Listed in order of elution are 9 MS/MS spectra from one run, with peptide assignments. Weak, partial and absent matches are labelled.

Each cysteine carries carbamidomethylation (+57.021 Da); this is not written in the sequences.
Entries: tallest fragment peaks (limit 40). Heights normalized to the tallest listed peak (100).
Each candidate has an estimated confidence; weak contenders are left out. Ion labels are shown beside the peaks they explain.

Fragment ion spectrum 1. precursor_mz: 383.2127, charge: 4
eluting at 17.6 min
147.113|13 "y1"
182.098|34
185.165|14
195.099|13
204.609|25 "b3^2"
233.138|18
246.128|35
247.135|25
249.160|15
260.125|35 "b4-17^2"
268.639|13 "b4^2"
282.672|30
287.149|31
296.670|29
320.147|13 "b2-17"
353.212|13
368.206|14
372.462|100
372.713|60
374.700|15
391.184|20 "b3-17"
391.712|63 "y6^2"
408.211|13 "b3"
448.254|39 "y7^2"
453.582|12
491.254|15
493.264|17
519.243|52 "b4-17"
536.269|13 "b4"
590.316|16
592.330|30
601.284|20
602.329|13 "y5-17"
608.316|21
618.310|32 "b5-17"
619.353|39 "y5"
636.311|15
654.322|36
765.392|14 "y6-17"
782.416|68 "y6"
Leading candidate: [Carbamyl]-HRAQVIYTRNTK [probable, 85%]
Modifications: carbamylation on the N-terminus; Theoretical neutral mass: 1528.8223 Da; Precursor mass error: -0.4 ppm; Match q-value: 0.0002; Taxon: Homo sapiens; Observed mass: 1528.822 Da

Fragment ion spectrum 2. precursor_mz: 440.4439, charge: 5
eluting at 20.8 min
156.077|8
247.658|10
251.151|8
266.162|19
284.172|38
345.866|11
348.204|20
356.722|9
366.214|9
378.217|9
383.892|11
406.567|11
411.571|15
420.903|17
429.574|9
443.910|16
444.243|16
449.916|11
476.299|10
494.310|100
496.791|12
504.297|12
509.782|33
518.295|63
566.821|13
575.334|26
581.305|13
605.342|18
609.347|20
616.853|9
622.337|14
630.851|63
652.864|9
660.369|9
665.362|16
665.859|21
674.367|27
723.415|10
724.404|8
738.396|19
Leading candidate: no peptide assigned
Observed mass: 2197.183 Da

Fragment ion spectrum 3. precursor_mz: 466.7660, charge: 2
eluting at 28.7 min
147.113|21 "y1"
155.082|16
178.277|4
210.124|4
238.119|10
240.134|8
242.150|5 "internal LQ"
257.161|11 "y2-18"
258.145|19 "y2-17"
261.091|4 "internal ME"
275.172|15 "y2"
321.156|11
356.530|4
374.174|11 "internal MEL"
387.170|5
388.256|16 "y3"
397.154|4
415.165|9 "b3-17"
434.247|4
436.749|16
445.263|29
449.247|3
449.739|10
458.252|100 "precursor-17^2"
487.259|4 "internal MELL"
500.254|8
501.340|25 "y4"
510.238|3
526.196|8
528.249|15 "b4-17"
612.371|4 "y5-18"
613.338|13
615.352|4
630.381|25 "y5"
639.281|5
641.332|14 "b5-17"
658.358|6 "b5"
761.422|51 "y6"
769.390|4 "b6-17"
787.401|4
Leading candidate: [Carbamyl]-KMELLQK [probable, 90%]
Modifications: carbamylation on the N-terminus; Theoretical neutral mass: 931.5161 Da; Precursor mass error: +1.5 ppm; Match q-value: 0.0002; Observed mass: 931.517 Da

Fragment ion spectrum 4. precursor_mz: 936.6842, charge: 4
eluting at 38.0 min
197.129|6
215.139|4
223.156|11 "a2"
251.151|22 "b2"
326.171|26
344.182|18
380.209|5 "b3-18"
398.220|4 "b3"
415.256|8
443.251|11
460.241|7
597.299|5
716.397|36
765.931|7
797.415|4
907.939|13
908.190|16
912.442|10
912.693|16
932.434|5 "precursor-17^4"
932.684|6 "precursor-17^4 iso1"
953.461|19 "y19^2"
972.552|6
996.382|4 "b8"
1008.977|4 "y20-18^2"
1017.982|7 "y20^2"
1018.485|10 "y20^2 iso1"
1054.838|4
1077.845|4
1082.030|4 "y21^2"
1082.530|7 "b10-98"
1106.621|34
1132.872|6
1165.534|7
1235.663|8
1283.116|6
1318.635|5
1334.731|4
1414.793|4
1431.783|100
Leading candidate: HLFS[Phospho]STENLAAGSWKEPAEGGGLSSDRQLSESSTK [unlikely, 30%]; else HLFSS[Phospho]TENLAAGSWKEPAEGGGLSSDRQLSESSTK [unlikely, 25%]; else HLFSST[Phospho]ENLAAGSWKEPAEGGGLSSDRQLSESSTK [unlikely, 5%]
These differ only in where the modification sits.
Observed mass: 3742.708 Da

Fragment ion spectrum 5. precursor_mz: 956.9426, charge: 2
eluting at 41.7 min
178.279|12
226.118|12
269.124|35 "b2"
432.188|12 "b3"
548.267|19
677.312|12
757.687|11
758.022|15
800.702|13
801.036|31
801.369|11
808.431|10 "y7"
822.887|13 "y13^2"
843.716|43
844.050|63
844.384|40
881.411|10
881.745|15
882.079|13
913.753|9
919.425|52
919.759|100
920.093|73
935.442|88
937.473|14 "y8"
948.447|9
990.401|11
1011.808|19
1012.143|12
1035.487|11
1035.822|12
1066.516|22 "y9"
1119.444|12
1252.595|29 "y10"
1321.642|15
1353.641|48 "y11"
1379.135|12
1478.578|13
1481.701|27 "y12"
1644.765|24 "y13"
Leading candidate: [Carbamyl]-PQYQTWEEFSRAAEK [likely, 80%]
Observed mass: 1911.871 Da

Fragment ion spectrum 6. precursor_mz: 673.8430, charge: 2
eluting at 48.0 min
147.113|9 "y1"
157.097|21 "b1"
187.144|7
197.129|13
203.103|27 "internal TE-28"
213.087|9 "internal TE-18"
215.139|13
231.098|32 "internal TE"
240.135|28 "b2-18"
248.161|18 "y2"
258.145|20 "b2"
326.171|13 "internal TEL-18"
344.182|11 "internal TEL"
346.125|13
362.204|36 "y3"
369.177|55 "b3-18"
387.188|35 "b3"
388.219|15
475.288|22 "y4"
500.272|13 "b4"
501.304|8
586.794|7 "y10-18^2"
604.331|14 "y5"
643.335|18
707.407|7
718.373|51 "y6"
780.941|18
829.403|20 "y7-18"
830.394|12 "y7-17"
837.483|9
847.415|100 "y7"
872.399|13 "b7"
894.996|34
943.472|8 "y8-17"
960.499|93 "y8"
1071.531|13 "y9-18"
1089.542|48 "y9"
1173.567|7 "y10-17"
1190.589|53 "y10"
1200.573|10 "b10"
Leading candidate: [Carbamyl]-LTELENELNTK [probable, 90%]
Modifications: carbamylation on the N-terminus; Theoretical neutral mass: 1345.6725 Da; Precursor mass error: -0.8 ppm; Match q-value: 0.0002; Observed mass: 1345.671 Da

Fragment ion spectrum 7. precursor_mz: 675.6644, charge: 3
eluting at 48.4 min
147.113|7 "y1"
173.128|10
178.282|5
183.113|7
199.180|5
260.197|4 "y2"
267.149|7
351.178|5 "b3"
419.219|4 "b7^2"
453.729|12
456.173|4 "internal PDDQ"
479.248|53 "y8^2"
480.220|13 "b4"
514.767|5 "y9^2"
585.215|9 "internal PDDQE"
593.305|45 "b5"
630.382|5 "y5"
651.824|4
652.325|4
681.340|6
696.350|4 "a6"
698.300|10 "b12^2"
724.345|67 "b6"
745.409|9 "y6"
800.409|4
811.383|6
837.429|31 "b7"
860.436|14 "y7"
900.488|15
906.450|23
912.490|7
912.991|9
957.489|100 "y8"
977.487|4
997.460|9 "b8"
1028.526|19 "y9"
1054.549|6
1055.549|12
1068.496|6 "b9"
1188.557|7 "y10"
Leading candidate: [Carbamyl]-LGHELMLCAPDDQELLK [probable, 85%]
Modifications: carbamylation on the N-terminus; Theoretical neutral mass: 2023.9707 Da; Precursor mass error: +0.3 ppm; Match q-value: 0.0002; Taxon: Homo sapiens; Observed mass: 2023.971 Da

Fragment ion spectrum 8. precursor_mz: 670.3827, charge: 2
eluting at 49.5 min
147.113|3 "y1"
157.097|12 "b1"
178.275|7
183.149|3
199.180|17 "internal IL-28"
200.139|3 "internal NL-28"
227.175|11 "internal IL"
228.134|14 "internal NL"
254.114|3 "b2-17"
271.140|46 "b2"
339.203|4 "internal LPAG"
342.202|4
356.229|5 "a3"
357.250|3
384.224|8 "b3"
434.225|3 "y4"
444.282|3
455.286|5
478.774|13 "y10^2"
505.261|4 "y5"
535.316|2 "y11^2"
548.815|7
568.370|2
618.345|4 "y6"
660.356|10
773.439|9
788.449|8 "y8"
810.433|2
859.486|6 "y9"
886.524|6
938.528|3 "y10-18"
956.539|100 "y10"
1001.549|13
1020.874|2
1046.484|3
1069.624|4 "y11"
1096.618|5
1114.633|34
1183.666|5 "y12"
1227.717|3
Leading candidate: [Carbamyl]-INLPAGILATGEK [likely, 80%]
Observed mass: 1338.751 Da

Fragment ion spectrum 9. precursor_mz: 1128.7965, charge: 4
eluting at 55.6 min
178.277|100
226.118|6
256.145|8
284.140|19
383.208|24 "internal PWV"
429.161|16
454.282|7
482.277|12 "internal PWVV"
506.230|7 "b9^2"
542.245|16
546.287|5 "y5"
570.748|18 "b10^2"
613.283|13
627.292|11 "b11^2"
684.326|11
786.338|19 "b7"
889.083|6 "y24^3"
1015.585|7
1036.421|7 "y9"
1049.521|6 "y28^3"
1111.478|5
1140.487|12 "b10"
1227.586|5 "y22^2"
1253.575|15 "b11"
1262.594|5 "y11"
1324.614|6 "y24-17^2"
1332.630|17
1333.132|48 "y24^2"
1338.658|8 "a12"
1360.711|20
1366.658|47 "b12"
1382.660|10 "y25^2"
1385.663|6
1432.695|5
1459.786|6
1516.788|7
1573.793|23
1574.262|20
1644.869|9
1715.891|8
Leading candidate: DNDGRLDPQELLPWVVPNN[Deamidated]QGIAQEEALHLIDEMDLNGDK [possible, 40%]; else DNDGRLDPQELLPWVVPN[Deamidated]NQGIAQEEALHLIDEMDLNGDK [unlikely, 30%]; else DNDGRLDPQELLPWVVPNNQ[Deamidated]GIAQEEALHLIDEMDLNGDK [unlikely, 5%]; else DNDGRLDPQELLPWVVPNNQGIAQ[Deamidated]EEALHLIDEMDLNGDK [unlikely, 5%]
These differ only in where the modification sits.
Observed mass: 4511.157 Da

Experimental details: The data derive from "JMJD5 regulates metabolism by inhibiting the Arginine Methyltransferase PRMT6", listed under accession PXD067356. The study covers Homo sapiens and Mus musculus. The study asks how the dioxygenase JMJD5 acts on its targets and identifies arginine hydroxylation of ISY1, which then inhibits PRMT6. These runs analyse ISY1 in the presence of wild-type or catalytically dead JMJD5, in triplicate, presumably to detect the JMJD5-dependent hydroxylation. Conditions of this sample: genotype: JMJD5 wild type. The digestion used trypsin. Mass spectrometer: Orbitrap Fusion Lumos. Fragmentation method: HCD.